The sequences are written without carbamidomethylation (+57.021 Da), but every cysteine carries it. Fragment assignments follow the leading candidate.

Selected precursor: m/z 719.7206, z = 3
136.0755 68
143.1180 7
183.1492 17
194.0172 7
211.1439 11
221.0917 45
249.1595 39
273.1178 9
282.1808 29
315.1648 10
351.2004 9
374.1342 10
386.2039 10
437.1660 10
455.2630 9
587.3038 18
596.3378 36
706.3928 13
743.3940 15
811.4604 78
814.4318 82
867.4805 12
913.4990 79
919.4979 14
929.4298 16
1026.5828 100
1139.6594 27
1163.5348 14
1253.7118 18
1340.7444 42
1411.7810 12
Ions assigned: y8 (1026.58); y6 (814.43); y7 (913.50); y14²⁺ (811.46); imm. Y (136.08); b2 (221.09); y11 (1340.74); int(PLASNI) (596.34); int(PLA) (282.18); y9 (1139.66); y10 (1253.71); y4 (587.30); int(PL-CO) (183.15); y5 (743.39); y16²⁺ (919.50); y12²⁺ (706.39); y12 (1411.78); int(PL) (211.14); int(SNI) (315.16); int(LASN) (386.20); int(ASN) (273.12)
Top candidate: YGVSEPLASNIIVAK(+27.99)HQFR - high
Modified residues: formylation on K15
Intensity explained: 84%
Bond coverage: 12 of 18
Protein: Titin (Ttn, A2ASS6)
Protein's organism: Mus musculus
Order not shown by the fragments: Y1-G2, S4-E5, P6-L7, H16-R19

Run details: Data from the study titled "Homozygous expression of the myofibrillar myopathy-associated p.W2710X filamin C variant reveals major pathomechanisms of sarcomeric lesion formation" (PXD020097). Source organism: Mus musculus. The study examines homozygous knock-in mice carrying the myofibrillar myopathy-associated filamin C p.W2711X truncation to uncover mechanisms of sarcomeric lesion formation. Type I and type II fibers were laser-microdissected from soleus muscle of homozygous and wild-type mice and compared by label-free spectral-counting proteomics. Proteolytic enzyme: trypsin. Data were collected on Q Exactive.